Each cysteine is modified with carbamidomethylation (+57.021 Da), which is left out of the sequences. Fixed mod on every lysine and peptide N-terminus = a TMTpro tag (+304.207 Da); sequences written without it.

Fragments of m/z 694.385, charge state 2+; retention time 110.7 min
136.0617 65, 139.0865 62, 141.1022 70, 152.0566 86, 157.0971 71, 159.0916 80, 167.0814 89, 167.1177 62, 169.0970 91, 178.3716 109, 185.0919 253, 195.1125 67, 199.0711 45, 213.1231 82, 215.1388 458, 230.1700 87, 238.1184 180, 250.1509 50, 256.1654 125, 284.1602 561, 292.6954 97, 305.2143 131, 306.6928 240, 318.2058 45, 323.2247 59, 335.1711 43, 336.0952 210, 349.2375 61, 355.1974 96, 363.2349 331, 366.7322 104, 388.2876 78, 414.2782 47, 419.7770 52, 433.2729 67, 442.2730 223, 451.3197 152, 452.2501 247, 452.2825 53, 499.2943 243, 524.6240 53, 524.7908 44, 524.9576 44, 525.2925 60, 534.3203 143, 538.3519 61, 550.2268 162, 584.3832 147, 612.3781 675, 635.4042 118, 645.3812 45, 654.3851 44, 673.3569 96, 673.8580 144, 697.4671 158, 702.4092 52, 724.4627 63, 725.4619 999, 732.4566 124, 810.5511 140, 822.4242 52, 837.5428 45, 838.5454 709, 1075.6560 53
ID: HGLLLPAS(ph)PV
Est. probability: 99%
Modifications: phosphorylation on S8 | Calculated monoisotopic mass: 1386.7597 Da | Bond coverage: 6 of 9 | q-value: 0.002 | Species: Mus musculus | Observed mass: 1386.755 Da
Assignments:
141.10 int. PA-CO
169.10 int. PA
215.14 y2
284.16 y3-H3PO4
305.21 whole tag
336.10 int. PAS(ph)
355.20 y4-H3PO4
414.28 a1
419.78 b5++
442.27 b1
452.25 y5-H3PO4
499.29 b2
550.23 y5
584.38 a3
612.38 b3
697.47 a4
725.46 b4
810.55 a5
838.55 b5
1075.66 b8-H3PO4

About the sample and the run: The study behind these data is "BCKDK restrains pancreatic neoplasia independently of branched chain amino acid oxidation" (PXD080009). Sample from Mus musculus. Protein digestion was performed with trypsin. MS/MS on Orbitrap Fusion Lumos, fragmentation by HCD.